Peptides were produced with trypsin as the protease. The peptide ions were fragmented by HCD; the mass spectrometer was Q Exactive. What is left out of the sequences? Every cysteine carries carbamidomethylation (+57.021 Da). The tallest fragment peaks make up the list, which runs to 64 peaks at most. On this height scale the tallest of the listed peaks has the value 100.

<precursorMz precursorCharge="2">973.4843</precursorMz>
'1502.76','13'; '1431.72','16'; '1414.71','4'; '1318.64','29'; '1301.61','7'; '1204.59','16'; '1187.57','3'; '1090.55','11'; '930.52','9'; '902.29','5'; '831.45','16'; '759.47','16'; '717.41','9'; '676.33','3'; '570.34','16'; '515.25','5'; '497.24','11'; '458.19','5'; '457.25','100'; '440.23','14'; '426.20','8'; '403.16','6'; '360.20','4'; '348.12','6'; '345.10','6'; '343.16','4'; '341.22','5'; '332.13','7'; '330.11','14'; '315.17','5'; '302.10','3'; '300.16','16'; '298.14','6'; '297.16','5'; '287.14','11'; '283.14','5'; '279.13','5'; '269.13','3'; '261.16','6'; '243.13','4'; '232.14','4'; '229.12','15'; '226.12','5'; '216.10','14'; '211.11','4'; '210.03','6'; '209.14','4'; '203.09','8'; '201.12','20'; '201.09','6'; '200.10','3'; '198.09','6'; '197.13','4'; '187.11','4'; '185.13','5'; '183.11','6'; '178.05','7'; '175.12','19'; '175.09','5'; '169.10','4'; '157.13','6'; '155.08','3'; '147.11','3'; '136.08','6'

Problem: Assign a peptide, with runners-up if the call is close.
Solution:
1) EVSQALNNCVNFLPGQR - firm

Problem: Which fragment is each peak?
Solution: y1 at 175.12 | y3 at 360.20 | y4 at 457.25 | y5 at 570.34 | y6 at 717.41 | y7 at 831.45 | y8 at 930.52 | y9 at 1090.55 | y10 at 1204.59 | y11 at 1318.64 | y12 at 1431.72 | y13 at 1502.76 | b2 at 229.12 | b5 at 515.25 | y4-NH3 at 440.23 | y10-NH3 at 1187.57 | y11-NH3 at 1301.61 | b2-H2O at 211.11 | b3-H2O at 298.14 | b4-H2O at 426.20 | b5-H2O at 497.24 | a2 at 201.12 | PG internal at 155.08 | AL-CO internal at 157.13 | VS-H2O internal at 169.10 | AL internal at 185.13 | VS internal at 187.11 | SQ-H2O internal at 198.09 | QA internal at 200.10 | SQ internal at 216.10 | SQA-H2O internal at 269.13 | PGQ internal at 283.14 | SQA internal at 287.14 | VSQ-H2O internal at 297.16 | VSQ internal at 315.17

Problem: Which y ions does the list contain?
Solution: y1, y3, y4, y5, y6, y7, y8, y9, y10, y11, y12 and y13.

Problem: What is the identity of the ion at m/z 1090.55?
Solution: m/z 1090.55 is identified as y9, representing the last 9 residues (CVNFLPGQR), charge 1+.

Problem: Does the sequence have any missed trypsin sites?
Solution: Zero.